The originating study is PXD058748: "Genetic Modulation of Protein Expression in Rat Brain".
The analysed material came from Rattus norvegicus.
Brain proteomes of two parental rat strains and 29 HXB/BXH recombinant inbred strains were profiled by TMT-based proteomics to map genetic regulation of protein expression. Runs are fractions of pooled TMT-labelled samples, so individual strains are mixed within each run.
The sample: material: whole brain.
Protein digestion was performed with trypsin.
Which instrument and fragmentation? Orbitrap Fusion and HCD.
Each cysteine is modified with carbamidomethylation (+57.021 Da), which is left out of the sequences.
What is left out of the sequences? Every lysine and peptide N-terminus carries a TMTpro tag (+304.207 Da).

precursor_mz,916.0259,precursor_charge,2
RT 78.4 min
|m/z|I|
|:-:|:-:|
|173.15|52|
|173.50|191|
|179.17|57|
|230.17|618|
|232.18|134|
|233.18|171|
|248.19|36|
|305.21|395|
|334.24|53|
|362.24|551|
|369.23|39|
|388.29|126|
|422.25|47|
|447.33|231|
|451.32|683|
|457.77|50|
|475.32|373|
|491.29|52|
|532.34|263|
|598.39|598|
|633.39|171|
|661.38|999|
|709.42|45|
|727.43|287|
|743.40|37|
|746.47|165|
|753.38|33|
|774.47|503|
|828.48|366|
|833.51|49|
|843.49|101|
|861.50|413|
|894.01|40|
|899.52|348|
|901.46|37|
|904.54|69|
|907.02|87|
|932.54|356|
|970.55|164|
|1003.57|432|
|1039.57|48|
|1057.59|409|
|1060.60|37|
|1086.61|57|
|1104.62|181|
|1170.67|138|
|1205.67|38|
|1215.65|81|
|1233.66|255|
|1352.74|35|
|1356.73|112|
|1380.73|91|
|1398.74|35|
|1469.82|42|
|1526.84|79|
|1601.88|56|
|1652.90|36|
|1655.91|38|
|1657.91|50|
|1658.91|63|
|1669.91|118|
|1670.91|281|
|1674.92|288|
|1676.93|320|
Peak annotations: 305.21 intact tag, 334.24 a1, 362.24 b1, 447.33 a2, 451.32 y1, 475.32 b2, 532.34 b3, 598.39 y2, 633.39 a4, 661.38 b4, 709.42 y3-18, 727.43 y3, 746.47 a5, 774.47 b5, 828.48 y4, 833.51 a6, 843.49 b6-18, 861.50 b6, 899.52 y5, 904.54 a7, 907.02 precursor-18^2+, 932.54 b7, 970.55 y6, 1003.57 b8, 1039.57 y7-18, 1057.59 y7, 1086.61 b9-18, 1104.62 b9, 1170.67 y8, 1205.67 a10, 1215.65 b10-18, 1233.66 b10, 1352.74 a11, 1356.73 y10, 1380.73 b11, 1469.82 y11
Top candidate: GLGEISAATEFK (prob. 99%)
PTMs: only the fixed ones; Elemental formula: C70[13C]14H137N15[15N]4O25; Bonds covered: 11 of 11; Source protein: Neural cell adhesion molecule 1 (Ncam1, P13596); Residues: 594-605; Stretches of unproven order: none